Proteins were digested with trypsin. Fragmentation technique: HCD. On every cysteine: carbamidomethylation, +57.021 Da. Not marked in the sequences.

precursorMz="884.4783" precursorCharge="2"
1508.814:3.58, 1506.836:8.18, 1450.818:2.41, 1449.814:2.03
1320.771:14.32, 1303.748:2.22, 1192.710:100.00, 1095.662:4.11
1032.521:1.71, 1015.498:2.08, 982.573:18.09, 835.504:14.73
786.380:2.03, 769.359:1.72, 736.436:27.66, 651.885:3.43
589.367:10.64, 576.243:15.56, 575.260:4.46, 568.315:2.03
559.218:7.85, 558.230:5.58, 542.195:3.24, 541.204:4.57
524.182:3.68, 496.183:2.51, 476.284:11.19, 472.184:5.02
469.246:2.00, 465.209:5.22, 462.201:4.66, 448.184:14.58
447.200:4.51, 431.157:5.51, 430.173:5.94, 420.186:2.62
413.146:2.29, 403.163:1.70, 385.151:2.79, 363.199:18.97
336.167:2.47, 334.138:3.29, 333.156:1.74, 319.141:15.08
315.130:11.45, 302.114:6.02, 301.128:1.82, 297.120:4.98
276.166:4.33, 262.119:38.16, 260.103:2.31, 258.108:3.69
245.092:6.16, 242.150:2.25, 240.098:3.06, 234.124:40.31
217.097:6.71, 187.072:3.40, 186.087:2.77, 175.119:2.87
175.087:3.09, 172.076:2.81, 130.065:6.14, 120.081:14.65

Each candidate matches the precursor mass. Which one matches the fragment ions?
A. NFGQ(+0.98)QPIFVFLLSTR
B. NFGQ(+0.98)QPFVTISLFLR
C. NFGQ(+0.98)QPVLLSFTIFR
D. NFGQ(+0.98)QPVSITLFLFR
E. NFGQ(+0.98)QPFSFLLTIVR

Option A: NFGQ(+0.98)QPIFVFLLSTR.

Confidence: 0.99
Interpreted peaks:
y(1)	175.119
y(2)	276.166
y(3)	363.199
y(4)	476.284
y(5)	589.367
y(6)	736.436
y(7)	835.504
y(8)	982.573
y(9)	1095.662
y(10)	1192.710
y(11)	1320.771
y(12)	1449.814
y(13)	1506.836
b(2)	262.119
b(3)	319.141
b(4)	448.184
b(5)	576.243
b(7)	786.380
b(9)	1032.521
y(11)-NH3	1303.748
y(11)-H2O 2+	651.885
b(2)-NH3	245.092
b(3)-H2O	301.128
b(3)-NH3	302.114
b(4)-H2O	430.173
b(4)-NH3	431.157
b(5)-H2O	558.230
b(5)-NH3	559.218
b(7)-NH3	769.359
b(9)-NH3	1015.498
a(2)	234.124
a(4)	420.186
internal-GQ(+0.98)	187.072
internal-Q(+0.98)Q	258.108
internal-GQ(+0.98)Q	315.130
internal-FGQ(+0.98)	334.138
internal-FGQ(+0.98)Q	462.201
imm F	120.081
y(12) M+1	1450.818